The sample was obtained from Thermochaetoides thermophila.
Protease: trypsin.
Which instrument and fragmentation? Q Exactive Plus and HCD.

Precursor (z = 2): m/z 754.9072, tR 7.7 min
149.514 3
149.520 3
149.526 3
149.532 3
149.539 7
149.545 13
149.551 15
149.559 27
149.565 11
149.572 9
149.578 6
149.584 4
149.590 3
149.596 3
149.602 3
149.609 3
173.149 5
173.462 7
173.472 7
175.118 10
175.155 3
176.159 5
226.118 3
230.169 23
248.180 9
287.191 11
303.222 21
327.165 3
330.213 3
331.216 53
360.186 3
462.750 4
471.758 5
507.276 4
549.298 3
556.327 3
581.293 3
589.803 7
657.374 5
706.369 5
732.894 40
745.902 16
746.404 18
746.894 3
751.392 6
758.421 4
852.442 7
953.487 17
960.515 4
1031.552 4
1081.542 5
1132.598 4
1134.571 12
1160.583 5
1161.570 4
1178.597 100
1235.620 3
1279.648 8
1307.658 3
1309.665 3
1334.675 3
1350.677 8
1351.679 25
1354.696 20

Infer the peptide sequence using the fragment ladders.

The precursor at m/z 754.9072 with charge 2+ has a neutral mass of 1507.800 Da.

The y ions, taken from the C-terminus, build up from water plus a proton (19.018):
y1 175.118: +156.100 = R
y? 549.298: +374.180 = a gap of unknown composition
y? 751.392: +202.094 = a gap consistent with A + M, or T + T
y? 852.442: +101.050 = T
y? 953.487: +101.045 = T
y? 1081.542: +128.055 = Q
y? 1178.597: +97.055 = P
Gap between the last y ion and the whole peptide (MH+): 330.21 = T with the terminal +229.16

The b series is read from the N-terminus and starts from a proton (1.007):
b1 331.216: +330.209 = T with the terminal +229.16
b3 556.327: +225.111 = a gap consistent with P + Q
b4 657.374: +101.047 = T
b5 758.421: +101.047 = T
b7 960.515: +202.094 = a gap consistent with A + M, or T + T
b8 1031.552: +71.037 = A
b9 1132.598: +101.046 = T
Gap between the last b ion and the whole peptide (MH+, less water): 358.20 = a gap of unknown composition

Between the cleavages of b 1132.598 and y 175.118, by the precursor mass: 202.10 = a mass that would fit T + T

Result: (tmt)-TPQTT<gap 202.094>AT<gap 202.10>R, incomplete where a mass is shown.

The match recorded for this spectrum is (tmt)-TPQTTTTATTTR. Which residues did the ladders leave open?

202.094 Da is TT, whose residues add up to 202.095.
202.10 Da is TT, whose residues add up to 202.095.
The peptide's calculated mass is 1507.804 Da.

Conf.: confident
Fragment annotation: y1 = 175.12; int PQ = 226.12; cleaved tag = 230.17; a1 = 303.22; int PQT = 327.17; b1 = 331.22; y3-NH3 = 360.19; y5 = 549.30; b3 = 556.33; y11-NH3^2+ = 581.29; y11^2+ = 589.80; b4 = 657.37; p-H2O^2+ = 745.90; p-H2O^2+ 13C = 746.40; y7 = 751.39; b5 = 758.42; y8 = 852.44; y9 = 953.49; b7 = 960.52; b8 = 1031.55; y10 = 1081.54; b9 = 1132.60; y11-H2O = 1160.58; y11-NH3 = 1161.57; y11 = 1178.60